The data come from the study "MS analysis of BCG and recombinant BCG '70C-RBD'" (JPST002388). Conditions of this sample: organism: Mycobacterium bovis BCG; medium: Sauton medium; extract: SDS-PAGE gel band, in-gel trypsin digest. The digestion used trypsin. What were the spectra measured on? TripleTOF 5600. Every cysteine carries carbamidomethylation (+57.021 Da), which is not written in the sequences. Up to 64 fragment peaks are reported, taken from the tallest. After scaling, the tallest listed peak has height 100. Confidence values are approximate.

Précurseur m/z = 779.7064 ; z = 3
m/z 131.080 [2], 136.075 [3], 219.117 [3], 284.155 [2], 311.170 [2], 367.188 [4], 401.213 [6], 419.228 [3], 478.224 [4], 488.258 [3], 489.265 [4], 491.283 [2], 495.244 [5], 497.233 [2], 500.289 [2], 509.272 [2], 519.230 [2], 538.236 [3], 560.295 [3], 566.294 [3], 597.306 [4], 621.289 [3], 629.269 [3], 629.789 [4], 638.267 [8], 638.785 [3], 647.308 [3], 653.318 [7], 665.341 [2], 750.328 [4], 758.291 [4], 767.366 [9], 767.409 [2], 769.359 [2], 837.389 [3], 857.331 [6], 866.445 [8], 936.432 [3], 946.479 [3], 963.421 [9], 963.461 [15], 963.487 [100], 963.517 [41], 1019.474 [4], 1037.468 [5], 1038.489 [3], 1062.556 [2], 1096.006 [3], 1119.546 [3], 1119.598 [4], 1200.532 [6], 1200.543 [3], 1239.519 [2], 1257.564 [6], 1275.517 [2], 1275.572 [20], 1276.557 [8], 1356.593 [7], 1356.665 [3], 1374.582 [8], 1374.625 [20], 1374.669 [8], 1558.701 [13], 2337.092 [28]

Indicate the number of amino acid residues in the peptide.
22 amino acid residues.

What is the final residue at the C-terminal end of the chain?
Lysine [K].

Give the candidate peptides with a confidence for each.
FATVVM[+15.9949]DSSTYGVPVNSAQGYK
Match probability: 99%

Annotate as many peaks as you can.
[(963.487, "y9"), (2337.092, "prec"), (1275.572, "b12"), (1374.625, "b13"), (767.366, "y7"), (1276.557, "b12+i"), (866.445, "y8"), (653.318, "y6"), (1356.593, "b13-H2O"), (401.213, "b4-H2O"), (1200.532, "b11-H2O"), (1257.564, "b12-H2O"), (1037.468, "b10-H2O"), (495.244, "y4"), (478.224, "y4-NH3"), (750.328, "y7-NH3"), (1119.598, "y11"), (367.188, "y3"), (597.306, "internal PVNSAQ"), (936.432, "b9-H2O"), (1038.489, "b10-H2O+i"), (136.075, "imm. Y"), (566.294, "y5"), (946.479, "y9-NH3"), (219.117, "b2"), (419.228, "b4"), (560.295, "y11^2"), (647.308, "b6-H2O"), (311.170, "internal PVN"), (665.341, "b6"), (1062.556, "y10"), (500.289, "b5-H2O")]

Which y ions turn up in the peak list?
y3, y4, y5, y6, y7, y8, y9, y10 and y11.